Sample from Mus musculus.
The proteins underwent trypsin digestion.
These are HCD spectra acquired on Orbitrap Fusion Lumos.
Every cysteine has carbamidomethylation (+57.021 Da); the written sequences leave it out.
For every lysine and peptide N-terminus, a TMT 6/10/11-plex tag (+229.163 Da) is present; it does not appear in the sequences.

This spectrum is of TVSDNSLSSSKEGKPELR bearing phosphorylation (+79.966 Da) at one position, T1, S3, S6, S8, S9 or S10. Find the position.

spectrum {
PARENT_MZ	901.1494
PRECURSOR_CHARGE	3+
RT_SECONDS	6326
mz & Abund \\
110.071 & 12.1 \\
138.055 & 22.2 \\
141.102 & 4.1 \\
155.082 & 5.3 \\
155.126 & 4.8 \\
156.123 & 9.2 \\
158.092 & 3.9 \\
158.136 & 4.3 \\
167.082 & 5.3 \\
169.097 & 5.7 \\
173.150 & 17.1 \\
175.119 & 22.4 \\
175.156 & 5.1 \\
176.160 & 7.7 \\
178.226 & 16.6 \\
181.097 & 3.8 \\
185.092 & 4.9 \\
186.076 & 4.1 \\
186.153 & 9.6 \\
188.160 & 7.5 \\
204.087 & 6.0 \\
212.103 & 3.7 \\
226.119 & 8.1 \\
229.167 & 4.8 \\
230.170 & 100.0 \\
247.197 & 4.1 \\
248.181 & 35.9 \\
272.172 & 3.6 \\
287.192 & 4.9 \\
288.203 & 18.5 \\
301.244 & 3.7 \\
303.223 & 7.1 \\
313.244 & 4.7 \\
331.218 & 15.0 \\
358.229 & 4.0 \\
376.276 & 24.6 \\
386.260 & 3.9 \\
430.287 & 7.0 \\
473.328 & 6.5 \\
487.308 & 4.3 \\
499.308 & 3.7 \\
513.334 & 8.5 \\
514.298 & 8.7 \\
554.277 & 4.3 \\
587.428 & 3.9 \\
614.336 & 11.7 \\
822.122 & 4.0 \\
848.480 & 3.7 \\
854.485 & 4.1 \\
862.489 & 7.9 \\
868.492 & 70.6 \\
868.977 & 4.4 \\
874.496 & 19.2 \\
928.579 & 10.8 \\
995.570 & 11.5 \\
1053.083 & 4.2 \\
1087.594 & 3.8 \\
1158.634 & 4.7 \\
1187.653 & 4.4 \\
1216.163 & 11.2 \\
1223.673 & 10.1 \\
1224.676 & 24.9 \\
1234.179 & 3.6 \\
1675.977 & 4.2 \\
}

The ion evidence from b1 at 331.218 and b2 at 430.287 matches a modified S3 and not a modification on T1. Judged by y14^2+ at 995.570 and y15^2+ at 1053.083, the fit is to S3 and not to S6. S3, not S8, is consistent with y14^2+ at 995.570, y15^2+ at 1053.083 and y11 at 1675.977. The site of modification is S3; the peptide is TVS[+79.9663]DNSLSSSKEGKPELR.

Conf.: 0.99
Fragment assignments:
m/z 158.092: y1-17
m/z 175.119: y1
m/z 230.170: tag ion
m/z 288.203: y2
m/z 303.223: a1
m/z 331.218: b1
m/z 430.287: b2
m/z 499.308: b3-98
m/z 514.298: y4
m/z 614.336: b4-98
m/z 868.492: precursor-98^3+
m/z 928.579: y6
m/z 995.570: y14^2+
m/z 1053.083: y15^2+
m/z 1087.594: y16-98^2+
m/z 1158.634: b16-98^2+
m/z 1675.977: y11